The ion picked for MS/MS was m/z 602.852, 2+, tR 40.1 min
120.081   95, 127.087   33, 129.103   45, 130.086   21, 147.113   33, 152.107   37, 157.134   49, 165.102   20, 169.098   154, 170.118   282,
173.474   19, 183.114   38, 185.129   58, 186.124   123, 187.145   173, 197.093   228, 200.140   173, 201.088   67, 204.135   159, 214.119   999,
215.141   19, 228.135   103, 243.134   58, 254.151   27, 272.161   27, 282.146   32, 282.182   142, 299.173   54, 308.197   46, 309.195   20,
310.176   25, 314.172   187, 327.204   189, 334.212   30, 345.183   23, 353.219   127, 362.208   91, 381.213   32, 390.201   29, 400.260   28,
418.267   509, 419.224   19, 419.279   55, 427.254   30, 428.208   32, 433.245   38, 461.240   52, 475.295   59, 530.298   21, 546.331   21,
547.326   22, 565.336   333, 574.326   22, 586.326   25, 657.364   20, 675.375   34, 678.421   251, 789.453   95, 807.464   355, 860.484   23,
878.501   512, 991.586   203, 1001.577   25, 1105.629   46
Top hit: VNLAELFK(hib)GK
P(correct): 90%
Could also be: none found
Molecular formula: C56H93N13O16 | Cleavages seen: 9 of 9 | Species: Mus musculus | Stretches of unproven order: none
Marked peaks: 120.081 Imm-F; 129.103 y1-H2O; 130.086 y1-NH3; 147.113 y1; 157.134 internal-LA-CO; 185.129 internal-LA; 186.124 a2; 197.093 b2-NH3; 200.140 internal-NL-CO; 201.088 internal-AE; 204.135 y2; 214.119 b2; 215.141 internal-EL-CO; 228.135 internal-NL; 243.134 internal-EL; 272.161 internal-K(hib)G; 299.173 internal-NLA; 309.195 b3-H2O; 310.176 b3-NH3; 314.172 internal-LAE; 327.204 b3; 334.212 internal-FK(hib)-CO; 362.208 internal-FK(hib); 381.213 b4-NH3; 390.201 internal-ELF; 400.260 y3-H2O; 418.267 y3; 427.254 internal-LAEL; 461.240 internal-AELF; 475.295 internal-LFK(hib); 547.326 y4-H2O; 565.336 y4; 678.421 y5; 789.453 y6-H2O; 807.464 y6; 860.484 y7-H2O; 878.501 y7; 991.586 y8; 1001.577 b8; 1105.629 y9

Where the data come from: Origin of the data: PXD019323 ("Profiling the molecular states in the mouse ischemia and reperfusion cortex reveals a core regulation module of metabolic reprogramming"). Origin (species): Mus musculus. Proteins were cut into peptides with trypsin. Which instrument and fragmentation? Q Exactive Plus and HCD.